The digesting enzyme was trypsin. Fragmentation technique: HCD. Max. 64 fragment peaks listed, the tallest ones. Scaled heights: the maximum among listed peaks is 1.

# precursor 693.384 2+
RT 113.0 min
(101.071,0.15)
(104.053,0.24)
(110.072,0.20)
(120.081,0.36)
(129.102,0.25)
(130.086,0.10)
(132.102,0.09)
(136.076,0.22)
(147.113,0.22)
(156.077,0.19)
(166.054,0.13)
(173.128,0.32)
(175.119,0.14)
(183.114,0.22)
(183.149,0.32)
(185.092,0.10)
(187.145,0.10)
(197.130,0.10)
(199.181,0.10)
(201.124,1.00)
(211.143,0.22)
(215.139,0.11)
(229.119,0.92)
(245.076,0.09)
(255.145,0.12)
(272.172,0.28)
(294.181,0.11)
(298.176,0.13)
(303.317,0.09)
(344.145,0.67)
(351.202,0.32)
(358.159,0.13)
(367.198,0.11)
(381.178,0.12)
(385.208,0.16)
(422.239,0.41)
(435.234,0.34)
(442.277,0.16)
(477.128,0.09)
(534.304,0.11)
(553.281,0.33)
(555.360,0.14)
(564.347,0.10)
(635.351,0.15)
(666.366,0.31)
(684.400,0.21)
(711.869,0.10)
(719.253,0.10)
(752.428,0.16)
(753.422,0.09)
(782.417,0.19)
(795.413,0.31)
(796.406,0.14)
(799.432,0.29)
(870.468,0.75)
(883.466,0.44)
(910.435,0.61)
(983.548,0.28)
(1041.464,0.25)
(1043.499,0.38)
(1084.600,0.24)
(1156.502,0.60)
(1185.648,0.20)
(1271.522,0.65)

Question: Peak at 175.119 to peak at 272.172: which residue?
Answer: Between the peaks lies a gap of 97.053, matching proline (P), for which the residue mass is 97.053.

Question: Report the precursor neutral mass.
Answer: 1384.753 Da, i.e. (m/z − 1.00728) × 2.

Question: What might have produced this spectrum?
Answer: SLTTLADELGLPR
ID confidence: 99%

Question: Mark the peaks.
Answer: 175.12 y1 | 272.17 y2 | 442.28 y4 | 555.36 y5 | 684.40 y6 | 799.43 y7 | 870.47 y8 | 983.55 y9 | 1084.60 y10 | 1185.65 y11 | 201.12 b2 | 255.15 y2-17 | 183.11 b2-18 | 385.21 b4-18 | 173.13 a2 | 358.16 internal DEL

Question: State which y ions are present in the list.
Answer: y1, y2, y4, y5, y6, y7, y8, y9, y10 and y11.

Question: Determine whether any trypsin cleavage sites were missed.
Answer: None were missed.

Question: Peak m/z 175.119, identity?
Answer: The peak at m/z 175.119 comes from y1, that is, the last residue (R), charge 1+.

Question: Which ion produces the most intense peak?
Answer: m/z 201.124 represents b2, namely the first 2 residues (SL), charge 1+.